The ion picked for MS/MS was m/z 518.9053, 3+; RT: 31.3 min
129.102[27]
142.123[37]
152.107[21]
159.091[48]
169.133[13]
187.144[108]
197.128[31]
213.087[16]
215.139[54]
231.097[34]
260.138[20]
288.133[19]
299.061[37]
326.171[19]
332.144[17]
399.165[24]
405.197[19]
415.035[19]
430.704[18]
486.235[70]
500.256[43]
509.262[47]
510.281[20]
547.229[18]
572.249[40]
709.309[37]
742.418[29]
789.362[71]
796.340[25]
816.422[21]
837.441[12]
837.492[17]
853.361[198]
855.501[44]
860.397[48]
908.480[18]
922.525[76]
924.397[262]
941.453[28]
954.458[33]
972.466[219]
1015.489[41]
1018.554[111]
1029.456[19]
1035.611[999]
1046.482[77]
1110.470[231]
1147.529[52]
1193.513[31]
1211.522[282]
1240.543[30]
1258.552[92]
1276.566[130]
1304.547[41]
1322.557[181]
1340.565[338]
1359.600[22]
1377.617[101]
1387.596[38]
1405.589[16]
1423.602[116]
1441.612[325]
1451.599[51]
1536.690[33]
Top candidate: LTETWAGSHSM[Oxidation]RY
Certainty: 99%
Elemental formula: C67H99N19O22S
Monoisotopic mass: 1553.6933 Da
Explained intensity: 55%
Backbone bonds with an ion: 9 of 12
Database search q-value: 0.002
Order taken from the database: S10-Y13
Interpreted peaks:
| m/z | ion |
|---|---|
| 1340.57 | y11 |
| 1441.61 | y12 |
| 1211.52 | y10 |
| 924.40 | y8 |
| 1110.47 | y9 |
| 853.36 | y7 |
| 1322.56 | y11-H2O |
| 1276.57 | y11-CH4SO |
| 1423.60 | y12-H2O |
| 187.14 | a2 |
| 1377.62 | y12-CH4SO |
| 1046.48 | y9-CH4SO |
| 789.36 | y7-CH4SO |
| 215.14 | b2 |
| 1147.53 | y10-CH4SO |
| 860.40 | y8-CH4SO |
| 159.09 | imm. W |
| 572.25 | y4 |
| 709.31 | y5 |
| 231.10 | internal-TE |
| 197.13 | b2-H2O |
| 1193.51 | y10-H2O |
| 796.34 | y6 |
| 260.14 | internal-TW-CO |
| 288.13 | internal-TW |
| 326.17 | b3-H2O |
| 547.23 | y9-NH3++ |
| 332.14 | internal-TET |
| 213.09 | internal-TE-H2O |

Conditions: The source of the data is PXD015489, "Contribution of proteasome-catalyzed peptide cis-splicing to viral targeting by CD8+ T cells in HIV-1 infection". The biological material was derived from Homo sapiens. Recorded for this sample: strain: C8166; material: T cell line cells; treatment: HIV-1 IIIB infection; extract: HLA class I-bound peptides (W6/32 immunoprecipitation). Which protease was used? None; the peptides were measured undigested. The instrument was Orbitrap Fusion Lumos.